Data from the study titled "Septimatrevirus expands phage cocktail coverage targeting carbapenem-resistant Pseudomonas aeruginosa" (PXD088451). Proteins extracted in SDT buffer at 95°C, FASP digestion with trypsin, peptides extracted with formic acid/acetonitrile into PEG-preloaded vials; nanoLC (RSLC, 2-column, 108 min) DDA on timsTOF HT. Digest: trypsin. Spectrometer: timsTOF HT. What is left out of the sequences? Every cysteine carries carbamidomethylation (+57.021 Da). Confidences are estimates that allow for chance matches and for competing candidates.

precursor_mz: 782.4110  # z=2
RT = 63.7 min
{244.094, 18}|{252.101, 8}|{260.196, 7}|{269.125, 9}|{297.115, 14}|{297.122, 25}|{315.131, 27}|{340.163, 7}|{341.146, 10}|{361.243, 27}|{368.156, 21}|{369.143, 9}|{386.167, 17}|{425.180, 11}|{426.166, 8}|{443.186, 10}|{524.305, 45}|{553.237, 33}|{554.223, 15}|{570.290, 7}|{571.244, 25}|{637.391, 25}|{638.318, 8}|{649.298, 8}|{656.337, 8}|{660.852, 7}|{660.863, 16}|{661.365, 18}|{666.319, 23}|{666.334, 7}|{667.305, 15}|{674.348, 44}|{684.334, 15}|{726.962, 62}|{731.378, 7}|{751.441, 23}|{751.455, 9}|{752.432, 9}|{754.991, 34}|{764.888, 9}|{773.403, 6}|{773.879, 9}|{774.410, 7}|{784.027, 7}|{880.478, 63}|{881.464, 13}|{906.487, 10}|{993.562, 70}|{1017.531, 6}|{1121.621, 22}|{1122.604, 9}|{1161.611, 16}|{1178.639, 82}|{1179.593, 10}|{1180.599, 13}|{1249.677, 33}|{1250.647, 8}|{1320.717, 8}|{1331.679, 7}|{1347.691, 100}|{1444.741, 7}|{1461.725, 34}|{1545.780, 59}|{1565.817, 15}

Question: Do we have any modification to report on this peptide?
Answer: No modifications to list.

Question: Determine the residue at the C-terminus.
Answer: Lysine [K].

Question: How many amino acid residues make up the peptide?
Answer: Its length is 14 residues.

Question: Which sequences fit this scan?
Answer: ENAAGQIENIYTLK, high

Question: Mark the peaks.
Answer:
* 260.196 = y_2+
* 361.243 = y_3+
* 524.305 = y_4+
* 637.391 = y_5+
* 751.441 = y_6+
* 880.478 = y_7+
* 993.562 = y_8+
* 1121.621 = y_9+
* 1178.639 = y_10+
* 1249.677 = y_11+
* 1320.717 = y_12+
* 660.863 = y_12++
* 244.094 = b_2+
* 315.131 = b_3+
* 386.167 = b_4+
* 443.186 = b_5+
* 571.244 = b_6+
* 684.334 = b_7+
* 1161.611 = y_10-NH3+
* 297.122 = b_3-H2O+
* 368.156 = b_4-H2O+
* 369.143 = b_4-NH3+
* 425.180 = b_5-H2O+
* 426.166 = b_5-NH3+
* 553.237 = b_6-H2O+
* 554.223 = b_6-NH3+
* 666.319 = b_7-H2O+
* 667.305 = b_7-NH3+
* 656.337 = a_7+
* 773.403 = parent-H2O++
* 773.879 = parent-NH3++
* 661.365 = y_12++ isotope

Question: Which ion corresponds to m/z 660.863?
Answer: mz=660.863; ion=y_12++; description=the last 12 residues (AAGQIENIYTLK), charge 2+

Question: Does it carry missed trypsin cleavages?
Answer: Count: 0.

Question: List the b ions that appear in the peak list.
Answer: b2, b3, b4, b5, b6 and b7.

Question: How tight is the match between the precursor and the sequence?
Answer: Since the calculated m/z is 782.4043, the error works out to +8.6 ppm.